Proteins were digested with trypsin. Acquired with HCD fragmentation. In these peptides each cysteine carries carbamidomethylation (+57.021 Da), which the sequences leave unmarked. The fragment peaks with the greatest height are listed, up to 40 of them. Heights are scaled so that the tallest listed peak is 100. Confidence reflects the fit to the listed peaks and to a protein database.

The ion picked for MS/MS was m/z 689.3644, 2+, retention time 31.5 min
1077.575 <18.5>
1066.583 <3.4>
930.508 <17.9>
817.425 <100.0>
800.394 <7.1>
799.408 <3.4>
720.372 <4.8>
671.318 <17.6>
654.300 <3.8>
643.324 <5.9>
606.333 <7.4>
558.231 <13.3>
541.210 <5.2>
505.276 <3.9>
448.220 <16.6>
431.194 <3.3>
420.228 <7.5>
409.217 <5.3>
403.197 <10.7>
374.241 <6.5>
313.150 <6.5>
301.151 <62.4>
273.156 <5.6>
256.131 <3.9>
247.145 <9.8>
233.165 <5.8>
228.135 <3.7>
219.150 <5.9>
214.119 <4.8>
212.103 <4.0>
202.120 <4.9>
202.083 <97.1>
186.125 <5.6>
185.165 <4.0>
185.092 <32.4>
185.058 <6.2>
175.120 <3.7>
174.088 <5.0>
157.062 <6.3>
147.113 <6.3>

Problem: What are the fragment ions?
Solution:
* 147.113 = y1
* 374.241 = y3
* 505.276 = y4
* 606.333 = y5
* 720.372 = y6
* 817.425 = y7
* 409.217 = y7++
* 930.508 = y8
* 1077.575 = y9
* 202.083 = b2
* 301.151 = b3
* 448.220 = b4
* 799.408 = y7-H2O
* 800.394 = y7-NH3
* 185.058 = b2-NH3
* 431.194 = b4-NH3
* 174.088 = a2
* 273.156 = a3
* 420.228 = a4
* 186.125 = internal-NV-CO
* 212.103 = internal-PN
* 214.119 = internal-NV
* 219.150 = internal-VF-CO
* 228.135 = internal-NI
* 247.145 = internal-VF
* 313.150 = internal-PNT
* 558.231 = internal-PNTMN
* 671.318 = internal-PNTMNI

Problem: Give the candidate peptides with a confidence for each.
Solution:
* SNVFIPNTMNIK - 99%

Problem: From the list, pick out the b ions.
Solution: b2, b3 and b4.

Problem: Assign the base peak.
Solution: Ion y7 is the peak at m/z 817.425: the last 7 residues (PNTMNIK), charge 1+.